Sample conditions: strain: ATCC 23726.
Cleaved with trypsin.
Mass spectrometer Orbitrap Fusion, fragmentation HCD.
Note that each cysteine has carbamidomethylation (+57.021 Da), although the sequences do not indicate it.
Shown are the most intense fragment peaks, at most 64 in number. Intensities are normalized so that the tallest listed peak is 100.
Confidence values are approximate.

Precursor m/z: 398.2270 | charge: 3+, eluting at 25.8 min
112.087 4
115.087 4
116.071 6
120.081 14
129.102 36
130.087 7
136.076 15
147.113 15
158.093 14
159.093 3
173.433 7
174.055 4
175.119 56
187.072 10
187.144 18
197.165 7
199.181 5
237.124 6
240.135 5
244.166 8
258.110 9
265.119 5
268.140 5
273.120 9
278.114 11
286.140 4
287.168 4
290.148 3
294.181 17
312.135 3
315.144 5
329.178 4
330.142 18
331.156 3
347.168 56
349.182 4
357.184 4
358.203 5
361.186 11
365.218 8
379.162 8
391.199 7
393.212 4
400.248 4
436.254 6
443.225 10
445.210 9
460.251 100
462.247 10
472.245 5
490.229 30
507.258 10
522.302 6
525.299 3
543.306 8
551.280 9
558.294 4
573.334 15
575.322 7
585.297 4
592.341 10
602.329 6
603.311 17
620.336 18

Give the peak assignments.
175.119 y1 +R | 290.148 y2 +D | 347.168 y3 +G | 460.251 y4 +I | 573.334 y5 +L | 287.168 y5^2+ | 393.212 b3 +KTY | 507.258 b4 +N | 620.336 b5 +L | 158.093 y1-17 | 273.120 y2-17 | 330.142 y3-17 | 443.225 y4-17 | 490.229 b4-17 | 602.329 b5-18 | 603.311 b5-17 | 365.218 a3 | 592.341 a5 | 237.124 internal-TY-28 | 265.119 internal-TY | 278.114 internal-YN | 286.140 internal-IGD | 379.162 internal-TYN | 391.199 internal-YNL | 112.087 imm(R-17) | 136.076 imm(Y)

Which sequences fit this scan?
KTYNLLIGDR
Reliability: 0.99

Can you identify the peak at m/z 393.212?
The peak at m/z 393.212 belongs to b3, i.e. the first 3 residues (KTY), charge 1+.

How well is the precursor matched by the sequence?
The theoretical value, m/z 398.2277, yields a relative error of -1.7 ppm.